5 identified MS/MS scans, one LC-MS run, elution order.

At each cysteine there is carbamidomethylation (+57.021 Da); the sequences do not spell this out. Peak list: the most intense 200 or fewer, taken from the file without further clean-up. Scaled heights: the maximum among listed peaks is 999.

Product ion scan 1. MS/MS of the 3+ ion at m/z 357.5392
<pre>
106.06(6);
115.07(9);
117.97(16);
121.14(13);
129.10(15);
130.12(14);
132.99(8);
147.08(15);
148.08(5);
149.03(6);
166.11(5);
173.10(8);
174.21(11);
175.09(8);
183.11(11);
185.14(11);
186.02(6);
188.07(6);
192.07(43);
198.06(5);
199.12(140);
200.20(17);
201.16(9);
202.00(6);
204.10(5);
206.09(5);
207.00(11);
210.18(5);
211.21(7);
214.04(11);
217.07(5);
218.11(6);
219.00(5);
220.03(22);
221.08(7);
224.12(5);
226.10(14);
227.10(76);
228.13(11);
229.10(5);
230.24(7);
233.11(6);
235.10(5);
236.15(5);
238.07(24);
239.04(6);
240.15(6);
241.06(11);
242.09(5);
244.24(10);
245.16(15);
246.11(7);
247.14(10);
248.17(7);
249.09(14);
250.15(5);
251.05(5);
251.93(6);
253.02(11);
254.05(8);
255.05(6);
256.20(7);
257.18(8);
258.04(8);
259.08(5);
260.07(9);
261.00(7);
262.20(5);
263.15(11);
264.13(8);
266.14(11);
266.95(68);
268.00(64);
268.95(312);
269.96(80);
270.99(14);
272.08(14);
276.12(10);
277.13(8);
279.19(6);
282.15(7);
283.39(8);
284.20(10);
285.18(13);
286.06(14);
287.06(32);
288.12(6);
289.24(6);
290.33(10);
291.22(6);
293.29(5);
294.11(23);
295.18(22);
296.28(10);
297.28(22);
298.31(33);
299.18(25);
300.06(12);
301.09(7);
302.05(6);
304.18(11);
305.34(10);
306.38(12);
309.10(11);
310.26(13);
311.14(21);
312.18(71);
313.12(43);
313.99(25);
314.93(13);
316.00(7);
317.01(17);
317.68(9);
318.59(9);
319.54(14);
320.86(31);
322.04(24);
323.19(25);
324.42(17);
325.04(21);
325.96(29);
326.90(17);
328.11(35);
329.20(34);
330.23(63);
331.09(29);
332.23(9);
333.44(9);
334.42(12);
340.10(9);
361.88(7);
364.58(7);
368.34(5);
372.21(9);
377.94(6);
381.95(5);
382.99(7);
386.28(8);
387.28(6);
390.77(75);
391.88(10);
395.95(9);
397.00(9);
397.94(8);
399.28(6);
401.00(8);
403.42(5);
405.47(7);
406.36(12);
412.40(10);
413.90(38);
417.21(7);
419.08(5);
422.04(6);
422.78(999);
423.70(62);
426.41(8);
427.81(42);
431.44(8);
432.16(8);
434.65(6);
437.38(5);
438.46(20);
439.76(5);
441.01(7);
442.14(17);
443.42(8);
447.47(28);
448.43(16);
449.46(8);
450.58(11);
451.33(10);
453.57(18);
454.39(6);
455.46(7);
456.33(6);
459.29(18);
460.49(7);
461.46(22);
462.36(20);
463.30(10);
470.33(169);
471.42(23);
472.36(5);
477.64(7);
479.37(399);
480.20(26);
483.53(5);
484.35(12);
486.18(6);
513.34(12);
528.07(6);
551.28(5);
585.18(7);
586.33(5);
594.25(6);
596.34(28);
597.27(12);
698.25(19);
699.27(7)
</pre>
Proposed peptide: ILTM[+15.9949]HQAIK
Confidence in the match: near certain, 99%
Chemical formula: C47H83N13O13S | Source protein: Short-chain dehydrogenase (TCDM_14510, V5B6S6) | Species: Trypanosoma cruzi | Neutral mass: 1069.596 Da | Stretches of unproven order: H5-K9
Peak annotations: 422.78 y7++ | 479.37 y8++ | 470.33 y8-H2O++ | 199.12 a2 | 227.10 b2 | 328.11 b3 | 596.34 y5 | 597.27 y5 isotope

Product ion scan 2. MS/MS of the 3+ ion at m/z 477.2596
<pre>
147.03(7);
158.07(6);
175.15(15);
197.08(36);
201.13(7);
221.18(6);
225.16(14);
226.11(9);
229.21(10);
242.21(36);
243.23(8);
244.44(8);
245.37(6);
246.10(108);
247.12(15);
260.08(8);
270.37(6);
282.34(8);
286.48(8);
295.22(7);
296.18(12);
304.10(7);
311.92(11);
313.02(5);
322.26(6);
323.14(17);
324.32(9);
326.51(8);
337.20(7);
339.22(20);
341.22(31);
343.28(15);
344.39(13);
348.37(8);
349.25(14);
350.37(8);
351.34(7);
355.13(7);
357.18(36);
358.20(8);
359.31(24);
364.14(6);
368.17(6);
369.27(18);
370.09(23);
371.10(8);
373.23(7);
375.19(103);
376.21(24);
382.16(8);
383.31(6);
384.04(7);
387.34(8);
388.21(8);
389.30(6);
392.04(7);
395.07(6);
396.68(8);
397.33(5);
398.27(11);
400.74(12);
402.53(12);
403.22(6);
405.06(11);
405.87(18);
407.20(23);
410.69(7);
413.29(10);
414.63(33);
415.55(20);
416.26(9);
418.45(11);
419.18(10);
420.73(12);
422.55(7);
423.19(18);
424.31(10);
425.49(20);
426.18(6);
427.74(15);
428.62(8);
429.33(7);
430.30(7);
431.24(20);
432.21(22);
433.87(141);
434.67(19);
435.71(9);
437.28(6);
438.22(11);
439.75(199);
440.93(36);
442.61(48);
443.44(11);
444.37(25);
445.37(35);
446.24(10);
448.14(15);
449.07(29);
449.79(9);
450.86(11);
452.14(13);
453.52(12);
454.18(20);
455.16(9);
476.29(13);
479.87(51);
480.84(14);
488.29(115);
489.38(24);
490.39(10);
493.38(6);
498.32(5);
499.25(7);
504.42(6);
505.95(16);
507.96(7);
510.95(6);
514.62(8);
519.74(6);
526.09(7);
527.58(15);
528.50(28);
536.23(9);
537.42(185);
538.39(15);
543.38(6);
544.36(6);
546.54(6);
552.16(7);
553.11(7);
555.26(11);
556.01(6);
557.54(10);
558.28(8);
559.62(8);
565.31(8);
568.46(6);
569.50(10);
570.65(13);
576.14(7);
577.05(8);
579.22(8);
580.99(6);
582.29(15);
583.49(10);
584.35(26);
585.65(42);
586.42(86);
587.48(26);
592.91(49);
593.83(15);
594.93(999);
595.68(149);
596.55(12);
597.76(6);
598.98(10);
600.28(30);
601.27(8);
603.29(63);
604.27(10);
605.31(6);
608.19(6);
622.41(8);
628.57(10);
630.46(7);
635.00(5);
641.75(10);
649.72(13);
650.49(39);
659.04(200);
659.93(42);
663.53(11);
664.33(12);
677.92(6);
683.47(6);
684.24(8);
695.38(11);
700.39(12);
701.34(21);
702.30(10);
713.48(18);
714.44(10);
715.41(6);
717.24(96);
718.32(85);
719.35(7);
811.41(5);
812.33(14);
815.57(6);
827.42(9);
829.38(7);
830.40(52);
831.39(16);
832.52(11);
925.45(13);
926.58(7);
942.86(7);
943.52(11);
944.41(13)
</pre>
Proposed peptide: LKDDKINDLEAR
Confidence in the match: near certain, 99%
Chemical formula: C60H104N18O22 | Source protein: C2 domain-containing protein (TCDM_11424, V5B4V3) | Species: Trypanosoma cruzi | Neutral mass: 1428.757 Da | Stretches of unproven order: A11-R12
Peak annotations: 594.93 y10++ | 659.04 y11++ | 439.75 y11+++ | 537.42 y9++ | 433.87 y11-H2O+++ or y11-NH3+++ | 488.29 y4 | 246.10 y2 | 375.19 y3 | 717.24 y6 | 603.29 y5 | 830.40 y7 | 479.87 y8++ | 592.91 b10++ | 242.21 b2 | 600.28 b5 | 359.31 y6++ | 376.21 y3 isotope | 489.38 y4 isotope | 831.39 y7 isotope | 604.27 y5 isotope | 601.27 b5 isotope

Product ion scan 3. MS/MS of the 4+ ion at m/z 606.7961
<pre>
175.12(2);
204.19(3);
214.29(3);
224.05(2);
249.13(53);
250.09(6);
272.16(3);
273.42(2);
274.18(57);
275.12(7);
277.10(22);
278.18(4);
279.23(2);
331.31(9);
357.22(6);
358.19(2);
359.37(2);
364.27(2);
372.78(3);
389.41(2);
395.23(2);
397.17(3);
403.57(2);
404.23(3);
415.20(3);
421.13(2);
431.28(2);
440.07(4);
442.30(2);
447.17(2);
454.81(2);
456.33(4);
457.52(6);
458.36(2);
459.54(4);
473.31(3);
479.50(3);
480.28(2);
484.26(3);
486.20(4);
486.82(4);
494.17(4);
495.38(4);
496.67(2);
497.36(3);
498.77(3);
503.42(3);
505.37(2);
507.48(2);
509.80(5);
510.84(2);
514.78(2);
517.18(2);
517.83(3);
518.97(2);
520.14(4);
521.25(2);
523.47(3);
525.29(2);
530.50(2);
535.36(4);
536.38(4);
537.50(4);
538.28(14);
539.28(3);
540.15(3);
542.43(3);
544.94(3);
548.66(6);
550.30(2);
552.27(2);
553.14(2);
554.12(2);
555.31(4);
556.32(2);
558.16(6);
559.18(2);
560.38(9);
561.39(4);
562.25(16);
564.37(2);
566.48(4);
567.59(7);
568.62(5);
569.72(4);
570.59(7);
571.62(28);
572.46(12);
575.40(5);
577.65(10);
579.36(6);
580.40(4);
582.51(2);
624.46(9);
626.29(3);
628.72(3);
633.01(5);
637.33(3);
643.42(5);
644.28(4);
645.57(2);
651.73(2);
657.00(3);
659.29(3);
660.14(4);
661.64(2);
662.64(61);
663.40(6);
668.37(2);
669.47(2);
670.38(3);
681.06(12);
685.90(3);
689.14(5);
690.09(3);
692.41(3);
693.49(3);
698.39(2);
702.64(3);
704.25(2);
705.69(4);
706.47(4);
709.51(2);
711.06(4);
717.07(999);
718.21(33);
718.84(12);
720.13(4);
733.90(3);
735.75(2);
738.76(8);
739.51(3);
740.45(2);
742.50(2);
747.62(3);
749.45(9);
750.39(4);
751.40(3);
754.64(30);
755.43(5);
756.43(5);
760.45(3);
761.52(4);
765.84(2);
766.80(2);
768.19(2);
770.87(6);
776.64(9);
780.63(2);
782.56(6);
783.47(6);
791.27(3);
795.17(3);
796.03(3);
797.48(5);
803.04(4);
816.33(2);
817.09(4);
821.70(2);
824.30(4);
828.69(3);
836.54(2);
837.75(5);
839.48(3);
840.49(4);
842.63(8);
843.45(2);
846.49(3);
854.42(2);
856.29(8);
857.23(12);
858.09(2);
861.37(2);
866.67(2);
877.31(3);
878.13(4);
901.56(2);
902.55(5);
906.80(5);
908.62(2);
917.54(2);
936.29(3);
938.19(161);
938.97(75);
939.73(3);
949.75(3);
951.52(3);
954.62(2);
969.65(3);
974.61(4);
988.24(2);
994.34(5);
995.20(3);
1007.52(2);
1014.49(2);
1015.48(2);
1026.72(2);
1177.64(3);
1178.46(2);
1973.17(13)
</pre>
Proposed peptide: YIYGDEWHLLYPAREEDVR
Confidence in the match: very likely, 90%
Chemical formula: C112H158N28O33 | Source protein: Flagellar attachment zone protein 1 conserved domain-containing protein (TCDM_05004, V5AZQ0) | Species: Trypanosoma cruzi | Neutral mass: 2423.155 Da | Stretches of unproven order: G4-D17, V18-R19
Peak annotations: 717.07 y17+++ | 662.64 y16+++ | 274.18 y2 | 249.13 a2 | 754.64 y18+++ | 277.10 b2

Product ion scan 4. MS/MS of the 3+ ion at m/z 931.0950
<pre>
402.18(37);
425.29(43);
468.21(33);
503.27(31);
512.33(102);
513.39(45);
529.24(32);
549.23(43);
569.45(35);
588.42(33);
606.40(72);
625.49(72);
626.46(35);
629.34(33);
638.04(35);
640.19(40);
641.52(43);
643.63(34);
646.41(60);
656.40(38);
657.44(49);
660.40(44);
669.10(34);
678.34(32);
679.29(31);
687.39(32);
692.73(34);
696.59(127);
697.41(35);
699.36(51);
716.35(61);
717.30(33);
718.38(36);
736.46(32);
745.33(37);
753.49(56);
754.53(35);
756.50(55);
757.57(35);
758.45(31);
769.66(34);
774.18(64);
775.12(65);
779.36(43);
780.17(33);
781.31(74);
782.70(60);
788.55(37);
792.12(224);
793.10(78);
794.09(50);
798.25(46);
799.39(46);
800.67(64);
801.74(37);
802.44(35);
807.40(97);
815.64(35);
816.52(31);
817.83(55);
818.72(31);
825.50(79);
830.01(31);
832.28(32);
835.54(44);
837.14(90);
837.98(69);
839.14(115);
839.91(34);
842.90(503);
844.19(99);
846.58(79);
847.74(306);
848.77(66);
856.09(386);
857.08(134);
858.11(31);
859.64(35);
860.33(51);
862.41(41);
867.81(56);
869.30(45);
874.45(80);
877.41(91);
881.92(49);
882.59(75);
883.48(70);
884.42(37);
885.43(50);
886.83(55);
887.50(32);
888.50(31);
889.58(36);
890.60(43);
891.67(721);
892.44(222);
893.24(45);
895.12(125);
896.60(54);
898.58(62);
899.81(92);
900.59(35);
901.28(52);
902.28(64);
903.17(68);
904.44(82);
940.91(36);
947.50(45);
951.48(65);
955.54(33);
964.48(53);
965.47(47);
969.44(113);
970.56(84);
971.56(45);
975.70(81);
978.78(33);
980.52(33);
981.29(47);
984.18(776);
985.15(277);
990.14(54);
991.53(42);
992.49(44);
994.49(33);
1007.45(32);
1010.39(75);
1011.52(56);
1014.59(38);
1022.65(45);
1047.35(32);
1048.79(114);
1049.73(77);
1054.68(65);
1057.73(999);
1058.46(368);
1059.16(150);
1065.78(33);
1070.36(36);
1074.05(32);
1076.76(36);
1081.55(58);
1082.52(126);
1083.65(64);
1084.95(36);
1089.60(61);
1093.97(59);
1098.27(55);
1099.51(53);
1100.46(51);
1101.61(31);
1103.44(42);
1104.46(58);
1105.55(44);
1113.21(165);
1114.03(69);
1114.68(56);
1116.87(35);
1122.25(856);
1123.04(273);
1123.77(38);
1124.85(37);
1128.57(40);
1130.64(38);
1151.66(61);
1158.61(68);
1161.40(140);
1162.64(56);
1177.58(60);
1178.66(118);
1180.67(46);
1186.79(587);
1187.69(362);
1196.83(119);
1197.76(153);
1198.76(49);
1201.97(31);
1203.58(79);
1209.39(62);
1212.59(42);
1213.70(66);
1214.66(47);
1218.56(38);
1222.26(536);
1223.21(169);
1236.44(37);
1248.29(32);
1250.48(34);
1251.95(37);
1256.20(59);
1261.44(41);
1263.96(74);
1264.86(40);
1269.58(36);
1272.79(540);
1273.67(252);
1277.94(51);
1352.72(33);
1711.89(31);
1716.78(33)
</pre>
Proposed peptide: SCTAEEFNAAQNQEELSWALSHLR
Confidence in the match: near certain, 99%
Chemical formula: C118H179N35O42S | Source protein: Glutaredoxin domain-containing protein (TCDM_06702, V5DC17) | Species: Trypanosoma cruzi | Neutral mass: 2790.263 Da | Stretches of unproven order: S1-C2, N8-A9, N12-E15, S17-W18, A19-L20, H22-R24
Peak annotations: 1057.73 y18++ | 1122.25 y19++ | 984.18 y17++ | 891.67 y15++ | 1186.79 y20++ | 1272.79 y22++ | 1222.26 y21++ | 856.09 y14++ | 792.12 y13++ | 1113.21 y19-H2O++ | 696.59 y6 | 1082.52 y9 | 1048.79 b18++ or y18-H2O++ | 969.44 y8 | 512.33 y4 | 807.40 b7-H2O | 970.56 y8 isotope | 1010.39 b9 | 1083.65 y9 isotope | 1209.39 b11 | 1011.52 b9 isotope | 513.39 y4 isotope | 425.29 y3 | 549.23 b5 | 697.41 y6 isotope

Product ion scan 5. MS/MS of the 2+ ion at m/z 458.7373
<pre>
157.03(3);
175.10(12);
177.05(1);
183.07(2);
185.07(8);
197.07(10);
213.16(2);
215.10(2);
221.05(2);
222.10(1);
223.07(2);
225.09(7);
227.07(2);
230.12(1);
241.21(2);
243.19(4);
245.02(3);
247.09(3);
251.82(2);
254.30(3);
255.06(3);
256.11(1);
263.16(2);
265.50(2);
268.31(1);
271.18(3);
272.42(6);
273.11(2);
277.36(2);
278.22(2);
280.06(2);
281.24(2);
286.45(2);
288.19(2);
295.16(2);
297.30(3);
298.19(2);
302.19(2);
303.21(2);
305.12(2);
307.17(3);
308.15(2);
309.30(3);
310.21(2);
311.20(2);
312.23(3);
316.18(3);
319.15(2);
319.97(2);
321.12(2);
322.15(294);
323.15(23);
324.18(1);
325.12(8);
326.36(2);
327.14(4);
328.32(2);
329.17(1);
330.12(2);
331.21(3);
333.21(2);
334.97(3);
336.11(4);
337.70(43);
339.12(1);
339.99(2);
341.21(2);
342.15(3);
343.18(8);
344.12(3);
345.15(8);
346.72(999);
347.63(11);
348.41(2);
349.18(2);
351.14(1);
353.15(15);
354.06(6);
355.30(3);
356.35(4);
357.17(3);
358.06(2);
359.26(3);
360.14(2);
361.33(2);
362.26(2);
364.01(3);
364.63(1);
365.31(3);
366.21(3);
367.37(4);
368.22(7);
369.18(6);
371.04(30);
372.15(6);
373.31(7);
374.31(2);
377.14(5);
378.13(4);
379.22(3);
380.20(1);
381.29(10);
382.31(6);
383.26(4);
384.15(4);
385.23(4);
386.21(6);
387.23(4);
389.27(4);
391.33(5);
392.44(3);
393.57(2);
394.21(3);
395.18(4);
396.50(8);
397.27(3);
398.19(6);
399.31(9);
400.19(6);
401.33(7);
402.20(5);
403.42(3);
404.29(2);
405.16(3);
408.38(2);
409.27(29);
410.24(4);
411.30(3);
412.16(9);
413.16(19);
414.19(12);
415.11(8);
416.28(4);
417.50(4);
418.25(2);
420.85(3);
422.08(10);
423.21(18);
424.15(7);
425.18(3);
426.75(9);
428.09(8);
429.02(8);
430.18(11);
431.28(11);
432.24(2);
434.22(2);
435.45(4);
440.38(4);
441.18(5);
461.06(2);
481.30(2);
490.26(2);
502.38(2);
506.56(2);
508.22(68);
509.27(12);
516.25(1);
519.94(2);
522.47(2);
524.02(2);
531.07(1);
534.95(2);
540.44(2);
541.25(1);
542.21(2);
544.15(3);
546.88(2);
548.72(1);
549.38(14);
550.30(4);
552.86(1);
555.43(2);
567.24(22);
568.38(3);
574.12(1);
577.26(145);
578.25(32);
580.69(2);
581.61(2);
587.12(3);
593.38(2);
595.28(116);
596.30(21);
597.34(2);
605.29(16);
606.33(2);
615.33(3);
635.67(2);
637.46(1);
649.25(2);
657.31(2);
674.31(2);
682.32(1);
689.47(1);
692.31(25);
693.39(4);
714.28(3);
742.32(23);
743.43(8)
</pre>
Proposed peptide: [-17.0265]-QLPSWFR
Confidence in the match: near certain, 99%
Chemical formula: C45H61N11O10 | Source protein: Thiol-dependent reductase 1 (TCDM_06784, V5DBY4) | Species: Trypanosoma cruzi | Neutral mass: 915.460 Da | Stretches of unproven order: Q1-L2, P3-S4, W5-F6
Peak annotations: 346.72 y5++ | 322.15 y2 or b3 | 577.26 b5-H2O or y4-H2O | 595.28 y4 or b5 | 508.22 y3 | 337.70 y5-H2O++ | 409.27 b4 | 692.31 y5 | 742.32 b6 | 567.24 a5 | 509.27 y3 isotope | 743.43 b6 isotope | 693.39 y5 isotope | 410.24 b4 isotope

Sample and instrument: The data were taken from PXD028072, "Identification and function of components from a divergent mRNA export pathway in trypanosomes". The sample is from Trypanosoma cruzi Dm28c. Recorded for this sample: strain: Dm28c; genotype: wild type. The sample was digested using trypsin. Instrument for these spectra: LTQ Orbitrap XL ETD. Fragment tolerance: 0.5 m/z.